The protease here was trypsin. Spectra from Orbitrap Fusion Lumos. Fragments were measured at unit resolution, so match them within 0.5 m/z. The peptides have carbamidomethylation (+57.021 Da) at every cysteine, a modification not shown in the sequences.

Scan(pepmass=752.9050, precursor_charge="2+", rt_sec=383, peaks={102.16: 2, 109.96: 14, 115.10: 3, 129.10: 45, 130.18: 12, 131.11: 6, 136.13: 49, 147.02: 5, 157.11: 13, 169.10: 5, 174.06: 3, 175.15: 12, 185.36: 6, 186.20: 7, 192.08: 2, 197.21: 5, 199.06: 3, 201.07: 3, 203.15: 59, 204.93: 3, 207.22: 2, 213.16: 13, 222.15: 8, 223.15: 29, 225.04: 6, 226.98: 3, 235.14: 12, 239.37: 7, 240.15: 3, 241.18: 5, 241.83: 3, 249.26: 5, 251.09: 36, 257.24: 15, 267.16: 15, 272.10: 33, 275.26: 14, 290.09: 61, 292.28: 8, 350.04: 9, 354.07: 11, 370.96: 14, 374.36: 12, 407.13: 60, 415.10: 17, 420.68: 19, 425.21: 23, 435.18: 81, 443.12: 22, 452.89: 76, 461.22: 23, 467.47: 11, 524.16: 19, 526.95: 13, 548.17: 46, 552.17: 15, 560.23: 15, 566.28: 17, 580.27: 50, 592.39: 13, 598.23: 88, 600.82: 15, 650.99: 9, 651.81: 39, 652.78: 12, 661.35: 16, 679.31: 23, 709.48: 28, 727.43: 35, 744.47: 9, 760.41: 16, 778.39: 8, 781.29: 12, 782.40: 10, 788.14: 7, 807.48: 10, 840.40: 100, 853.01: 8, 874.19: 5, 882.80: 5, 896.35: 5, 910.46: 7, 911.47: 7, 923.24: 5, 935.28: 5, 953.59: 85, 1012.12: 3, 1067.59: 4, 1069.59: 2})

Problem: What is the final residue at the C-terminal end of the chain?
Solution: Lysine, symbol K.

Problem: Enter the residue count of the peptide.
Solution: It has 13 residues.

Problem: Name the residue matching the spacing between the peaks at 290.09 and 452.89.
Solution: They sit 162.80 apart, and that matches tyrosine (Y) (residue mass 163.06).

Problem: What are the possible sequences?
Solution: SDSYVLLEHSVKK
Reliability: 99%

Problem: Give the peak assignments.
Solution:
840.40 y7
598.23 y5
953.59 y8
435.18 b4-H2O
452.89 b4
290.09 b3
203.15 b2
136.13 immonium Y
129.10 y1-H2O
651.81 y11++
727.43 y6
272.10 b3-H2O
709.48 y12++ or y6-H2O
461.22 y4
425.21 a4
420.68 y7++
524.16 a5
760.41 b7-H2O
552.17 b5
257.24 y2-H2O
275.26 y2
109.96 immonium H
526.95 y9++
175.15 a2
374.36 y3
778.39 b7
147.02 y1